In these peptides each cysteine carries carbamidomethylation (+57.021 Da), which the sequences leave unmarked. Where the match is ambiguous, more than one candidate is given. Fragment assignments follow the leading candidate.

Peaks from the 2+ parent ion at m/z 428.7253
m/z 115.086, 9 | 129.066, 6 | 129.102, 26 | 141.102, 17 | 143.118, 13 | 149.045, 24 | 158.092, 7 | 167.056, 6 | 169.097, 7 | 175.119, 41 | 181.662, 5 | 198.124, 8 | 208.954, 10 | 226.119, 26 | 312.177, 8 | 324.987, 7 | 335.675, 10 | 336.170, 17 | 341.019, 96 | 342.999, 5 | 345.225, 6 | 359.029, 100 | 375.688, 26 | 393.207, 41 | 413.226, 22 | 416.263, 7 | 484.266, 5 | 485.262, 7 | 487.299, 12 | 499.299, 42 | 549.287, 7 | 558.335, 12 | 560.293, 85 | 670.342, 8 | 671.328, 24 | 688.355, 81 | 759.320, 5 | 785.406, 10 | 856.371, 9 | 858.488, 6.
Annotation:
mz,ion
141.102,a2
158.092,y1-NH3
169.097,b2
175.119,y1
198.124,internal-PQ-CO
226.119,internal-PQ
312.177,y2
335.675,y5-H2O(2+)
336.170,y5-NH3(2+)
393.207,y6(2+)
413.226,y3
560.293,y4
670.342,y5-H2O
671.328,y5-NH3
688.355,y5
785.406,y6
Top hit: APQFTHR
Certainty: confident
Next best: none
Modified residues: none; Share of listed intensity explained: 48%; Bond coverage: 6 of 6; Protein match: Probable enoyl-CoA hydratase EchA8 (echA8, P9WNN9); Protein positions: 251-257; Species: Mycobacterium tuberculosis

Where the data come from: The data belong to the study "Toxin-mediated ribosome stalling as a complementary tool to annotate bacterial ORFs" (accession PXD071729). The sample material stems from Mycobacterium tuberculosis H37Rv. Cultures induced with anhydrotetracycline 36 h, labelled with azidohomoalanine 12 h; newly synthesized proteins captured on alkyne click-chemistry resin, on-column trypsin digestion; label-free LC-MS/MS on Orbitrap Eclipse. The proteins were cleaved with trypsin. Which instrument? Orbitrap Eclipse.